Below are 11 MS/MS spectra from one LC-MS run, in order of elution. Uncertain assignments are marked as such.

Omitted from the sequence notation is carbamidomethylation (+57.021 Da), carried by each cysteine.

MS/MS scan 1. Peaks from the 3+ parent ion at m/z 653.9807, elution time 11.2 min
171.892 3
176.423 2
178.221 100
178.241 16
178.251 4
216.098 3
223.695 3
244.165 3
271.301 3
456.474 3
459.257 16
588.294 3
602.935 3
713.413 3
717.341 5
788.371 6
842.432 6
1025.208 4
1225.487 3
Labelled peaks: 459.257: y4, 588.294: y5, 717.341: y6, 788.371: y7, 842.432: b7
Likeliest peptide: RKLEGEESNEAEEPSQK
Confidence in the match: highly likely
Precursor mass error: +1.1 ppm
Intensity explained: 19%
Backbone bonds with an ion: 5 of 16
Order not fixed by the main ion series: R1-E7, S8-E10, P14-K17

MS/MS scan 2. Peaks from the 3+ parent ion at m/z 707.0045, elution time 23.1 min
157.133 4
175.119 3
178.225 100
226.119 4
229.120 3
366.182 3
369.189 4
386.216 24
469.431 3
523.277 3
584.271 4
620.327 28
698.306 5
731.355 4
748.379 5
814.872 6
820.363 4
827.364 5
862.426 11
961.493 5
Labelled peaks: 157.133: a2, 175.119: y1, 226.119: int(QP), 366.182: y6-NH3²⁺, 369.189: y3-NH3, 386.216: y3, 523.277: y4, 584.271: int(PGAQTE), 620.327: y5, 731.355: y6-NH3, 748.379: y6, 862.426: y7, 961.493: y8
Likeliest peptide: LAPGAQTENEM[Oxidation]VNQPHPNR
Confidence in the match: highly likely
Precursor mass error: +0.2 ppm
Intensity explained: 45%
Backbone bonds with an ion: 7 of 18
Order not fixed by the main ion series: L1-M11, P17-N18

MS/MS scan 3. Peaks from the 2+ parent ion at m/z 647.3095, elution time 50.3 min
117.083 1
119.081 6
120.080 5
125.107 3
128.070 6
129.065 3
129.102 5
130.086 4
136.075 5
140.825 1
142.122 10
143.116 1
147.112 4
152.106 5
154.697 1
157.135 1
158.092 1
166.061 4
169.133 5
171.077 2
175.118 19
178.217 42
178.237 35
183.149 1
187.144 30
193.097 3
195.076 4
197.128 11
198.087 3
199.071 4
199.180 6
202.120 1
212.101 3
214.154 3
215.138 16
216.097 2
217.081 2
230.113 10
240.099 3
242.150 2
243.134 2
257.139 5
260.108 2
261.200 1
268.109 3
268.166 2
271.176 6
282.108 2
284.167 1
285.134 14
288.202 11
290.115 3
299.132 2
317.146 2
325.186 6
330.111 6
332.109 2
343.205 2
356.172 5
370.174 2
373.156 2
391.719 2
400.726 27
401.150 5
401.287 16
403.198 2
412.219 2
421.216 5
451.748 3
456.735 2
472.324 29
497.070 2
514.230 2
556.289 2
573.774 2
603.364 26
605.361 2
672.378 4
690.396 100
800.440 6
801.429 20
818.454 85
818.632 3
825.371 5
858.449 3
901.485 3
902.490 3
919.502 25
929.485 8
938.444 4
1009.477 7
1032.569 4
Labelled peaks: 120.080: Imm-F, 129.102: y1-H2O, 130.086: y1-NH3, 147.112: y1, 257.139: a2, 285.134: b2, 356.172: b3, 556.289: b5, 573.774: y10²⁺, 938.444: y8, 1009.477: y9
Likeliest peptide: FHALSEFDEAK
Confidence in the match: more likely than not

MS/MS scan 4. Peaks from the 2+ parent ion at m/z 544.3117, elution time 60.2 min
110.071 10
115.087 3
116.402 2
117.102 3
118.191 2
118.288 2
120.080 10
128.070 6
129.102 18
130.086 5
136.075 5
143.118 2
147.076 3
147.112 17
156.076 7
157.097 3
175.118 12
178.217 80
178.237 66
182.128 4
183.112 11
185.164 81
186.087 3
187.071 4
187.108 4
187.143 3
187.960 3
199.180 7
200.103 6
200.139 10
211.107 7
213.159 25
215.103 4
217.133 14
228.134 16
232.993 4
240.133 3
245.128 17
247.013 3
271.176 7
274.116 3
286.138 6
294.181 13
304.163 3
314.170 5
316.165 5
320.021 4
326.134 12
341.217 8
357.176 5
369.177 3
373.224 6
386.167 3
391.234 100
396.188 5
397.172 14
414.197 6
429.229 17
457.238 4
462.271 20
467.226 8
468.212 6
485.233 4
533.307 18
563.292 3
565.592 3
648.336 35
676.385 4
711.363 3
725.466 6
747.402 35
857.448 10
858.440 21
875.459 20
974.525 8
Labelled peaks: 175.118: y1, 185.164: a2, 213.159: b2, 304.163: y2, 341.217: b3, 429.229: y6-H2O²⁺, 747.402: y5, 857.448: y6-H2O, 858.440: y6-NH3, 875.459: y6, 974.525: y7
Likeliest peptide: LVQRRMER
Confidence in the match: about even

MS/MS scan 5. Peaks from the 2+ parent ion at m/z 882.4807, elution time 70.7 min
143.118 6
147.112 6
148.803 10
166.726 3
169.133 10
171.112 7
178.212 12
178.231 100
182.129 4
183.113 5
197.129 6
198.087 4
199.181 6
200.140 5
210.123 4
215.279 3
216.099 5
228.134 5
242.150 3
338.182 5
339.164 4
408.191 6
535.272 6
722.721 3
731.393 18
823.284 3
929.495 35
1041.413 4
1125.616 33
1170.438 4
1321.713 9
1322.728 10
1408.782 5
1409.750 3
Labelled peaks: none made
Likeliest peptide: none found

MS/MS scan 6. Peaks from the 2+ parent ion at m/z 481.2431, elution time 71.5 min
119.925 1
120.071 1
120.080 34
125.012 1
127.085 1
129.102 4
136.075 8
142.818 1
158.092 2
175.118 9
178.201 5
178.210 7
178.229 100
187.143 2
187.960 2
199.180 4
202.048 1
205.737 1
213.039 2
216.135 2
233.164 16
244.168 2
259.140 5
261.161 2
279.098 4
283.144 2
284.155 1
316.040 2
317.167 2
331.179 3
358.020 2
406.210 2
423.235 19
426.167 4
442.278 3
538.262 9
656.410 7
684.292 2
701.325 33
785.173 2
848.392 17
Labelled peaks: 120.080: Imm-F, 136.075: Imm-Y, 158.092: y1-NH3, 175.118: y1, 233.164: a2, 259.140: y2-NH3, 261.161: b2, 279.098: int(YD), 406.210: b3-H2O, 423.235: y3, 426.167: int(FYD), 538.262: y4, 684.292: y5-NH3, 701.325: y5, 848.392: y6
Likeliest peptide: IFYDFTR
Confidence in the match: highly likely
Precursor mass error: +1.2 ppm
Intensity explained: 51%
Backbone bonds with an ion: 5 of 6
Order not fixed by the main ion series: F5-T6

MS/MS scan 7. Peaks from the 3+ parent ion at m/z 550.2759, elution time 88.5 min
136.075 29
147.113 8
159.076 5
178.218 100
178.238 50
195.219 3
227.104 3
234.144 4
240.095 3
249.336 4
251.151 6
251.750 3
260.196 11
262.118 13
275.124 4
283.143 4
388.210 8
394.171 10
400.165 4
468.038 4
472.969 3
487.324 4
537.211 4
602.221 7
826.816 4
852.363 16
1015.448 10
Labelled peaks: 136.075: Imm-Y, 251.151: b2, 260.196: y2, 388.210: b3, 487.324: y4, 852.363: b7
Likeliest peptide: LHHFDSDYFNIKI
Confidence in the match: highly likely
Precursor mass error: +0.8 ppm
Intensity explained: 23%
Backbone bonds with an ion: 5 of 12
Order not fixed by the main ion series: L1-H2, F4-D7, Y8-F9, N10-I11, K12-I13

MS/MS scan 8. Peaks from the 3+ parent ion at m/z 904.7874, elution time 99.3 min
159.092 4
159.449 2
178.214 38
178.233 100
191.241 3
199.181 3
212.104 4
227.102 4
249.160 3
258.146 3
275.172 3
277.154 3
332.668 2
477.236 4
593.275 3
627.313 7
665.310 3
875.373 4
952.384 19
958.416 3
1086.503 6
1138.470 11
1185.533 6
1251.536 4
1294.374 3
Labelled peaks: none made
Likeliest peptide: unassigned

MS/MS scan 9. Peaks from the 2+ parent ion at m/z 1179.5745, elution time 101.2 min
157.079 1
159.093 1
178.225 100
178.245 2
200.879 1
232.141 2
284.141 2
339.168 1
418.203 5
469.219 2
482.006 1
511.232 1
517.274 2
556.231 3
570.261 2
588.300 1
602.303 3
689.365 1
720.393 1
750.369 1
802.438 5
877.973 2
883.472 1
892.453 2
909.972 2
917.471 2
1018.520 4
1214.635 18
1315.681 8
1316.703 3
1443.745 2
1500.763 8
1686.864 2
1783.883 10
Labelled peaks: none made
Likeliest peptide: unidentified
A peptide near this m/z would explain some peaks: AAGGSETPWGQTPVTDLTAVGEGR (2+, m/z 1179.07): 232.141: y2, 418.203: y4, 517.274: y5, 802.438: y8, 917.471: y9, 1018.520: y10, 1214.635: y12, 1315.681: y13, 1443.745: y14, 1500.763: y15

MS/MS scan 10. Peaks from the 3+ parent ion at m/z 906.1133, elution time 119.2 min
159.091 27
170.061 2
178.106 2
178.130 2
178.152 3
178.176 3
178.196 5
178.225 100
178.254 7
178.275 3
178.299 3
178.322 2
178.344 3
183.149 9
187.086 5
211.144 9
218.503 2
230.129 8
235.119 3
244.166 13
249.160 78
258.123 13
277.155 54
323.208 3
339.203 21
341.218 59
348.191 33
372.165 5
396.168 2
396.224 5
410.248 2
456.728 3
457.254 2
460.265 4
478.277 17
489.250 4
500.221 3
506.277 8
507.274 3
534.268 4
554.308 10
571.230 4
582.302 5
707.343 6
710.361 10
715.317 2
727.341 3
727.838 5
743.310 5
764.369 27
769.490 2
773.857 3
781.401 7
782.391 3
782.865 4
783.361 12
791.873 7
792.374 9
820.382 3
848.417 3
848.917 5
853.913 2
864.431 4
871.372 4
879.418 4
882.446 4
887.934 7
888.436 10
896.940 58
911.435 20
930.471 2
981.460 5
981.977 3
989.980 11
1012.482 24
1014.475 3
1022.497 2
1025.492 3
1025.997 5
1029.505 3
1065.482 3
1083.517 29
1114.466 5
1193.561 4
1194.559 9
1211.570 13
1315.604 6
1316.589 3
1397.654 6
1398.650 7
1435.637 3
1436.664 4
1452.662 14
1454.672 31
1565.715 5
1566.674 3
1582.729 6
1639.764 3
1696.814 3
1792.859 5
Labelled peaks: none made
Likeliest peptide: unidentified

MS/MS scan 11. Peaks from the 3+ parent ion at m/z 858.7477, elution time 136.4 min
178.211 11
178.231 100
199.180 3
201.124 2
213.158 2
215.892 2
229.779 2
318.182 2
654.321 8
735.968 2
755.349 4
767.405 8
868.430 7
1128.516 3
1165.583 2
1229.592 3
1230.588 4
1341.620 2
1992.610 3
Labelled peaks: 654.321: y6, 755.349: b6, 767.405: y7, 868.430: b7, 1165.583: y11-CH4SO, 1229.592: y11, 1230.588: y11 isotope
Likeliest peptide: DHFNQLLFSSGVTDM[Oxidation]VLSTFSGR
Confidence in the match: highly likely
Precursor mass error: -0.3 ppm
Intensity explained: 21%
Backbone bonds with an ion: 5 of 22
Order not fixed by the main ion series: D1-L6, F8-V12, T13-V16, S18-R23

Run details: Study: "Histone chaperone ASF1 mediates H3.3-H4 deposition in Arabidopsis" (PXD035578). Sample: Arabidopsis thaliana. The sample: strain: Col-0; method: IP-MS, 140 min gradient, Orbitrap. Digestion protease: trypsin. Fragmentation method: HCD.